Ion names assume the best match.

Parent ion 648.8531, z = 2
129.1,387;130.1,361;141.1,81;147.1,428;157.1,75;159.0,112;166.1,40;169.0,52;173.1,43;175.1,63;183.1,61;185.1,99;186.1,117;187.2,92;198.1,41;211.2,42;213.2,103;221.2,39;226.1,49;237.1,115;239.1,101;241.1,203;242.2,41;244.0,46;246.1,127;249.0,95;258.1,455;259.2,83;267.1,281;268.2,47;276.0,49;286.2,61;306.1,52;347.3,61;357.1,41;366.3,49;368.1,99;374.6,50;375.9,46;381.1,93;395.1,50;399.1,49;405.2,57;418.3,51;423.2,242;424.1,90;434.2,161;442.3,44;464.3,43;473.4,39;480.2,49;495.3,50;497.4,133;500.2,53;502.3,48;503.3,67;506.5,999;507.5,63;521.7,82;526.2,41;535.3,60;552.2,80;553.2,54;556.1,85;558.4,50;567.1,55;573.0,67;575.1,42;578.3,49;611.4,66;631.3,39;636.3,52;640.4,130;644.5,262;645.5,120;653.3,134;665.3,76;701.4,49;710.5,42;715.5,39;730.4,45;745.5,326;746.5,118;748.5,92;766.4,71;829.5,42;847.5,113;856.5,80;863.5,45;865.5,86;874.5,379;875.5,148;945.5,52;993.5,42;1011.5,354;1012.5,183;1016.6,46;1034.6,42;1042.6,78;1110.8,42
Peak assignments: 147.1 = y1 | 246.1 = y2 | 347.3 = y3 | 434.2 = y4 | 644.5 = y6 | 745.5 = y7 | 874.5 = y8 | 1011.5 = y9 | 506.5 = y9++ | 556.1 = y10++ | 286.2 = b2 | 423.2 = b3 | 552.2 = b4 | 653.3 = b5 | 863.5 = b7 | 129.1 = y1-H2O | 856.5 = y8-H2O | 993.5 = y9-H2O | 497.4 = y9-H2O++ | 405.2 = b3-H2O | 258.1 = a2 | 424.1 = b3 M+1 | 645.5 = y6 M+1 | 746.5 = y7 M+1 | 875.5 = y8 M+1 | 1012.5 = y9 M+1
Best hit: WVHETPISTVK (confidence 0.99)
Chemical formula: C60H93N15O17
Theoretical neutral mass: 1295.6874 Da
Share of listed intensity explained: 51%
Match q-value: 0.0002
Protein match: Epididymal secretory glutathione peroxidase (GPX5, O18994)
Residues: 196-206
Species: Sus scrofa
Precursor neutral mass: 1295.692 Da
Order not fixed by the main ion series: P6-I7

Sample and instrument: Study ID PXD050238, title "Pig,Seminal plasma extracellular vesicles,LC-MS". Organism(s): Sus scrofa domesticus. Protease used: trypsin. Spectra were recorded on Orbitrap Fusion using HCD fragmentation. Fragment m/z values are accurate only to about 0.5.